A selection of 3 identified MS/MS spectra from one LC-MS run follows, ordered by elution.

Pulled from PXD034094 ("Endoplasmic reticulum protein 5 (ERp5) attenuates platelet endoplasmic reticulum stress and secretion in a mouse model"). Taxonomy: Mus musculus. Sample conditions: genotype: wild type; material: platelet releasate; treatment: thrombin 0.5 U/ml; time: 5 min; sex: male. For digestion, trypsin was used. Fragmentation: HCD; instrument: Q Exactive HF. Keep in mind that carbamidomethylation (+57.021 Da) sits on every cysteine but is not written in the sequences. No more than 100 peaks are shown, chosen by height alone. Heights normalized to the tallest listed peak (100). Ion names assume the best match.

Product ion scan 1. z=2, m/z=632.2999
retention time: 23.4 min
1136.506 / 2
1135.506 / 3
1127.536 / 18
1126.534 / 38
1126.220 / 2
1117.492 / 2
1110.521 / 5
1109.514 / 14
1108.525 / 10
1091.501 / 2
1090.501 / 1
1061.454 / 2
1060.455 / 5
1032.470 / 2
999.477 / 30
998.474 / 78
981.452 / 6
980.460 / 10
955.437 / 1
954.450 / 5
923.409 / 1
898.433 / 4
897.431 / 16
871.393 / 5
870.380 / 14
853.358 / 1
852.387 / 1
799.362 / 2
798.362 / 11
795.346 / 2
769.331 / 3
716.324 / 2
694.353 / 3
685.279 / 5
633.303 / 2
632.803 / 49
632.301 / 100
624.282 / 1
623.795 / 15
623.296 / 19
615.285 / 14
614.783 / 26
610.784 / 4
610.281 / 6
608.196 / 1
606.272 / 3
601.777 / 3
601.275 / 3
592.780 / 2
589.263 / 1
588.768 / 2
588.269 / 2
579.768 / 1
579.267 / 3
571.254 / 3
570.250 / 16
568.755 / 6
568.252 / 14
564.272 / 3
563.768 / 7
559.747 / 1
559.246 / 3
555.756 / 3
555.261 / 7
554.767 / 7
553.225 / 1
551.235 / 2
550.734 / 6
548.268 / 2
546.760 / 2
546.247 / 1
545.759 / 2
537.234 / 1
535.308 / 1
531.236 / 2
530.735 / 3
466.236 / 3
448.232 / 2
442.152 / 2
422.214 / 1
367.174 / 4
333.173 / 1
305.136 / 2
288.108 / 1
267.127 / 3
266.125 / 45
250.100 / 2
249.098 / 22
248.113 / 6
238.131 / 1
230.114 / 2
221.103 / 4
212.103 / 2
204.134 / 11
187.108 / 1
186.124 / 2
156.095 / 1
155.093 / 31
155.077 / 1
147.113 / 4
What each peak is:
147.113  y1
204.134  y2
333.173  y3
548.268  y5
685.279  y6
798.362  y7
897.431  y8
998.474  y9
1126.534  y10
563.768  y10^2
266.125  b2
367.174  b3
466.236  b4
716.324  b6
1060.455  b9
530.735  b9^2
1117.492  b10
559.246  b10^2
186.124  y2-H2O
187.108  y2-NH3
980.460  y9-H2O
1108.525  y10-H2O
1109.514  y10-NH3
554.767  y10-H2O^2
555.261  y10-NH3^2
248.113  b2-H2O
249.098  b2-NH3
448.232  b4-H2O
550.734  b10-NH3^2
238.131  a2
1032.470  a9
623.296  prec-H2O^2
632.301  prec^2
212.103  internal QT-H2O
230.114  internal QT
250.100  b2-NH3 iso1
267.127  b2 iso1
531.236  b9^2 iso1
551.235  b10-NH3^2 iso1
559.747  b10^2 iso1
564.272  y10^2 iso1
623.795  prec-H2O^2 iso1
632.803  prec^2 iso1
633.303  prec^2 iso2
799.362  y7 iso1
898.433  y8 iso1
999.477  y9 iso1
1061.454  b9 iso1
1110.521  y10-NH3 iso1
1127.536  y10 iso1
Interpretation: HQTVLDNTEGK with a sodium ion in place of a proton (+21.982 Da); the site is not settled (good)

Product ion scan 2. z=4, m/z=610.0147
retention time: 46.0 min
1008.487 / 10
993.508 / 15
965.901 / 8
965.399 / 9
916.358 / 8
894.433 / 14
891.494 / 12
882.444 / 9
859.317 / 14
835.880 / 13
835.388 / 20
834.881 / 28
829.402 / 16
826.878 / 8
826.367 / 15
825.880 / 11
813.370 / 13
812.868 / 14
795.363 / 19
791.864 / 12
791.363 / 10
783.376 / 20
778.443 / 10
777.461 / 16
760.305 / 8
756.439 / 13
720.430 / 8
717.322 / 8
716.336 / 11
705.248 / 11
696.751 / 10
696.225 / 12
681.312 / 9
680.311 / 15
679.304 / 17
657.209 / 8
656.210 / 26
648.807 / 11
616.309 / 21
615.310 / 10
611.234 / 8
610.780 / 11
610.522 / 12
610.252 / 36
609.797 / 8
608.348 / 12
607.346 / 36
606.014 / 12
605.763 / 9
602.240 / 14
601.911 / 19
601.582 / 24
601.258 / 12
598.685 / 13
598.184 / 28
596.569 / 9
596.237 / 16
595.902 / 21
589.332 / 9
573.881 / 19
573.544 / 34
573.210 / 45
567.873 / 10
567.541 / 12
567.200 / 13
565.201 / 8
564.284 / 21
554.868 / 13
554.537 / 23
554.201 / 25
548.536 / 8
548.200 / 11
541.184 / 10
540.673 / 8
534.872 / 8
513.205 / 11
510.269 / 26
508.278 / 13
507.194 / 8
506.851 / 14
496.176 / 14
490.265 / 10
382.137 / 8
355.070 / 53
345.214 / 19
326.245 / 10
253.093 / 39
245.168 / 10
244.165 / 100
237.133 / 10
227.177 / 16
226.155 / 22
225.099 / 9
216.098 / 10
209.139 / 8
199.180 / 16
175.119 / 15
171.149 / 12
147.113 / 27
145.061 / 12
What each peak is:
147.113  y1
244.165  y2
345.214  y3
508.278  y4
607.346  y5
720.430  y6
777.461  y7
891.494  y8
791.363  y14^2
834.881  y15^2
253.093  b2
382.137  b3
496.176  b4
656.210  b5
540.673  b9^2
598.184  b10^2
705.248  b12^2
554.201  b14^3
859.317  b15^2
573.210  b15^3
965.399  b17^2
226.155  y2-H2O
490.265  y4-H2O
589.332  y5-H2O
825.880  y15-H2O^2
826.367  y15-NH3^2
225.099  a2
605.763  prec-NH3^4
145.061  internal SG
541.184  internal HENC
245.168  y2 iso1
554.537  b14^3 iso1
554.868  b14^3 iso2
573.544  b15^3 iso1
573.881  b15^3 iso2
598.685  b10^2 iso1
606.014  prec-NH3^4 iso1
608.348  y5 iso1
657.209  b5 iso1
791.864  y14^2 iso1
835.388  y15^2 iso1
965.901  b17^2 iso1
Interpretation: DHENCISGEDITHNGIVYTPK with a calcium ion in place of two protons (+37.947 Da); the site is not settled (good)
Taxon: Mus musculus

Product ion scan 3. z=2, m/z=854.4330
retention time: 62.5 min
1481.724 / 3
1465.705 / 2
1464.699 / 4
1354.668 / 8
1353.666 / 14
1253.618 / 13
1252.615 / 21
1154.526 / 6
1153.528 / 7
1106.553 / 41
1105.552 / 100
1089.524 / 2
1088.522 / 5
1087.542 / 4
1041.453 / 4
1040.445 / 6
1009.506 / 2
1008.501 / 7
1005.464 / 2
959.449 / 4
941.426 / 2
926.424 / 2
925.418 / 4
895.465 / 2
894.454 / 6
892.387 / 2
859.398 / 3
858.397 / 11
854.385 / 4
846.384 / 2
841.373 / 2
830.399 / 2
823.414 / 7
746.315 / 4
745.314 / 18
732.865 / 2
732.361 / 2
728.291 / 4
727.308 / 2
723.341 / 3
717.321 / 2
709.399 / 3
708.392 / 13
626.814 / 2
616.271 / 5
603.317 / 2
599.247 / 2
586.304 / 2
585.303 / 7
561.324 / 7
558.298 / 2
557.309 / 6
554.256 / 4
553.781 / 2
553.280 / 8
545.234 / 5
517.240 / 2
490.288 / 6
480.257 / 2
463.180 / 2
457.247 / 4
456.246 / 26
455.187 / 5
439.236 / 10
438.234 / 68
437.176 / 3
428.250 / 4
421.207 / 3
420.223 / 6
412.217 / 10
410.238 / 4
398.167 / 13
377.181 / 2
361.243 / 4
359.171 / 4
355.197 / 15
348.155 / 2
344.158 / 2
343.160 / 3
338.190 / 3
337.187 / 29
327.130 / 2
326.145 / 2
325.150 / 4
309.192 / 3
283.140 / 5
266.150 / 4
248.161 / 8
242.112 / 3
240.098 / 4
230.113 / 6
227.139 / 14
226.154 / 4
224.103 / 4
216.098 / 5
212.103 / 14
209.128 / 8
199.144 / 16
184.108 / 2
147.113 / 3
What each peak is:
147.113  y1
248.161  y2
361.243  y3
490.288  y4
561.324  y5
708.392  y6
823.414  y7
412.217  y7^2
894.454  y8
1008.501  y9
1105.552  y10
553.280  y10^2
1252.615  y11
626.814  y11^2
1353.666  y12
1481.724  y13
227.139  b2
355.197  b3
456.246  b4
603.317  b5
1087.542  y10-H2O
1088.522  y10-NH3
1464.699  y13-NH3
732.361  y13-H2O^2
209.128  b2-H2O
337.187  b3-H2O
438.234  b4-H2O
585.303  b5-H2O
199.144  a2
428.250  a4
184.108  internal PN-CO
212.103  internal PN
216.098  internal SQ
230.113  internal QT
283.140  internal PNA
348.155  internal FAE
359.171  internal FPN
377.181  internal QTF
398.167  internal PNAD
463.180  internal DFAE
545.234  internal PNADF
616.271  internal PNADFA
338.190  b3-H2O iso1
439.236  b4-H2O iso1
457.247  b4 iso1
553.781  y10^2 iso1
586.304  b5-H2O iso1
709.399  y6 iso1
732.865  y13-H2O^2 iso1
895.465  y8 iso1
1009.506  y9 iso1
1089.524  y10-NH3 iso1
1106.553  y10 iso1
1253.618  y11 iso1
1354.668  y12 iso1
1465.705  y13-NH3 iso1
Interpretation: (+26.02)-LSQTFPNADFAEITK (good)
Mods: an acetaldehyde adduct on the N-terminus | Matched intensity: 77% | Taxon: Mus musculus